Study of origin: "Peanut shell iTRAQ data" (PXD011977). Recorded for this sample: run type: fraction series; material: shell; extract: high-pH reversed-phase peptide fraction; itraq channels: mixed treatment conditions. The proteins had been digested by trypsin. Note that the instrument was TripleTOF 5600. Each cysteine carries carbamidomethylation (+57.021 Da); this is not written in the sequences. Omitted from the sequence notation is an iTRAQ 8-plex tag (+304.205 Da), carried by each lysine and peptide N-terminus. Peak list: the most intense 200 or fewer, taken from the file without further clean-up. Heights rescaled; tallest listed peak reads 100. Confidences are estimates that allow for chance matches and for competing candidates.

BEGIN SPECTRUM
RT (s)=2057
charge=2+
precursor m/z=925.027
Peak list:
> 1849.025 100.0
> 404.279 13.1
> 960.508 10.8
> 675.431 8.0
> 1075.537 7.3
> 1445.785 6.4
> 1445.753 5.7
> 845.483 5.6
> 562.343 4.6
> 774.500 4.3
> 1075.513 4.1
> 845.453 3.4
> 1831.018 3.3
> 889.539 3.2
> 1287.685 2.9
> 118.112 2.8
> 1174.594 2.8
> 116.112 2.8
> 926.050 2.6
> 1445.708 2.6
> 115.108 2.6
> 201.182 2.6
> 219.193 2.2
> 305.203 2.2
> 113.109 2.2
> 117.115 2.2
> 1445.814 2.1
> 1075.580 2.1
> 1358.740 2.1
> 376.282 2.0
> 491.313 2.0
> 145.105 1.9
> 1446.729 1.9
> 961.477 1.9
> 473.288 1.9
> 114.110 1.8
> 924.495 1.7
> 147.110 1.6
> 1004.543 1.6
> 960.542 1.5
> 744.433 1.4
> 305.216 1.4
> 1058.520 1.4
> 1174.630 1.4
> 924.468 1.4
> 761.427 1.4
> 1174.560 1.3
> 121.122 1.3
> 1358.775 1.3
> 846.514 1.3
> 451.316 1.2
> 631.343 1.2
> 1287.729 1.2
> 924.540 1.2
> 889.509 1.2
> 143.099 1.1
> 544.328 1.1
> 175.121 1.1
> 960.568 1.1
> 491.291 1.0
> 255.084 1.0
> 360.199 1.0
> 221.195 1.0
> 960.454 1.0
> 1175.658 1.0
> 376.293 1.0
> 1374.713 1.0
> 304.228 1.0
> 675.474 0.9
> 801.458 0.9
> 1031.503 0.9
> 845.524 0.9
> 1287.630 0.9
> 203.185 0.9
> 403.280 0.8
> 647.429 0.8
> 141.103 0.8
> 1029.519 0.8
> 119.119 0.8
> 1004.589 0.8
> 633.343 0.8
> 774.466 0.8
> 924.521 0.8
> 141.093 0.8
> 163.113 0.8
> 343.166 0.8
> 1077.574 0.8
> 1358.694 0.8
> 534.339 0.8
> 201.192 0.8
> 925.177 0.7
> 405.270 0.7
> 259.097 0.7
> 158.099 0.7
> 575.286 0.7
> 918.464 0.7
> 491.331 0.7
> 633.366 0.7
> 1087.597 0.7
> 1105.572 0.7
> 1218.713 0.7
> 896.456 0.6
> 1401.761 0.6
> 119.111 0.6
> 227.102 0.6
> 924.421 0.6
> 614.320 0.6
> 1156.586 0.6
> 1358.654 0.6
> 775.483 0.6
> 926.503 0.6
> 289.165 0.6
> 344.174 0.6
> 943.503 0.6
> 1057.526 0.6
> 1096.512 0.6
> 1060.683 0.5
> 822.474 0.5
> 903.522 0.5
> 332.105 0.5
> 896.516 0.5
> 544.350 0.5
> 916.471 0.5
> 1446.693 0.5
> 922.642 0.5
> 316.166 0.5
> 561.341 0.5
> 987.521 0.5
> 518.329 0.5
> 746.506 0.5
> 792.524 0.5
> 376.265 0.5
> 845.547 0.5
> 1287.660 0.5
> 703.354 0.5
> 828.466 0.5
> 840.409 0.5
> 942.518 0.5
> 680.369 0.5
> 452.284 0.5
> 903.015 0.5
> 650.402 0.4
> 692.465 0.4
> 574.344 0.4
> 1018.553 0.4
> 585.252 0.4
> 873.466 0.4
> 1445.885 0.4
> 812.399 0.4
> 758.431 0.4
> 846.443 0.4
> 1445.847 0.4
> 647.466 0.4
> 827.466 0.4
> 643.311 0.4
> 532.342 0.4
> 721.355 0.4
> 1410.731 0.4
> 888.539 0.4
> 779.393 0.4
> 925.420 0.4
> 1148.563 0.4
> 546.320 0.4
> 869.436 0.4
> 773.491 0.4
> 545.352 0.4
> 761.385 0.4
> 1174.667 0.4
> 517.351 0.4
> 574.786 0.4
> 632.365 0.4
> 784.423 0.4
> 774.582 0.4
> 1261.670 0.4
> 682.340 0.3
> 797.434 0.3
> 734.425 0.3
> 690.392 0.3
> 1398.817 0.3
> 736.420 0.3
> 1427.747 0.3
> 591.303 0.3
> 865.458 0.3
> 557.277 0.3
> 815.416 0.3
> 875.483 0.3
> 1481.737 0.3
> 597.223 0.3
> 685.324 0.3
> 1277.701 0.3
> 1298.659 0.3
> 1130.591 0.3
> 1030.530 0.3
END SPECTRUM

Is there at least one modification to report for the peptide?
Yes, as follows: deamidation on N6.

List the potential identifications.
VSALVN[Deamidated]DTIGTLAGGR
Confidence: 99%

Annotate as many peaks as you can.
175.121: y1, 289.165: y3, 360.199: y4, 473.288: y5, 631.343: y7, 744.433: y8, 845.483: y9, 960.508: y10, 1075.537: y11, 1174.594: y12, 1287.685: y13, 1358.740: y14, 1445.753: y15, 404.279: b1, 491.313: b2, 562.343: b3, 675.431: b4, 774.500: b5, 889.539: b6, 1004.543: b7, 343.166: y4-17, 614.320: y7-17, 827.466: y9-18, 828.466: y9-17, 1057.526: y11-18, 1058.520: y11-17, 1156.586: y12-18, 1427.747: y15-18, 544.328: b3-18, 987.521: b7-17, 1087.597: b8-18, 376.282: a1, 746.506: a5, 1849.025: prec, 113.109: reporter ion, 114.110: reporter ion, 115.108: reporter ion, 116.112: reporter ion, 117.115: reporter ion, 118.112: reporter ion, 119.111: reporter ion, 119.119: reporter ion, 121.122: reporter ion